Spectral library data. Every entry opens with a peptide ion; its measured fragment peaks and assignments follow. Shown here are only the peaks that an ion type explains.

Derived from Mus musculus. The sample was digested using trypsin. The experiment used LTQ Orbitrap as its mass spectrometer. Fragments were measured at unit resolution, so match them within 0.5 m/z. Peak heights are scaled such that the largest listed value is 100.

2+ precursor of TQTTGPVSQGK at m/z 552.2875
{230.01, 10} = b2, {331.12, 3} = b3, {414.13, 3} = b4-H2O, {419.21, 5} = y4, {420.34, 2} = y4 13C
{432.27, 2} = b4, {489.18, 2} = b5, {543.60, 100} = precursor-H2O 2+, {615.38, 4} = y6, {616.36, 2} = y6 13C
{672.36, 7} = y7, {673.36, 2} = y7 13C, {685.32, 2} = b7, {773.44, 9} = y8, {774.38, 4} = y8 13C
{874.50, 25} = y9, {875.49, 11} = y9 13C
Confidence: 0.99

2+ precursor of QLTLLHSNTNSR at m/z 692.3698
{408.26, 7} = y7 2+, {439.42, 9} = b4-NH3, {551.44, 6} = b5-H2O, {571.68, 36} = y10 2+, {591.27, 7} = y5
{678.36, 33} = y6, {679.41, 7} = y6 13C, {683.35, 100} = precursor-H2O 2+, {815.48, 53} = y7, {816.65, 13} = y7 13C
{928.54, 16} = y8
Confidence: 0.99

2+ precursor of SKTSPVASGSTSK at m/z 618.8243
{216.05, 29} = b2, {299.28, 7} = b3-H2O, {317.14, 11} = b3, {386.16, 6} = b4-H2O, {404.21, 16} = b4
{479.23, 9} = y5, {566.61, 24} = y12-H2O 2+, {575.54, 13} = y12 2+, {609.79, 100} = precursor-H2O 2+, {637.35, 15} = y7
{638.51, 4} = y7 13C, {736.45, 6} = y8, {758.46, 5} = b8, {833.48, 98} = y9, {834.49, 34} = y9 13C
{920.53, 58} = y10, {921.49, 26} = y10 13C, {985.55, 6} = b11-H2O, {1003.57, 33} = b11, {1004.59, 14} = b11 13C
{1021.53, 94} = y11, {1022.56, 42} = y11 13C
Confidence: 0.99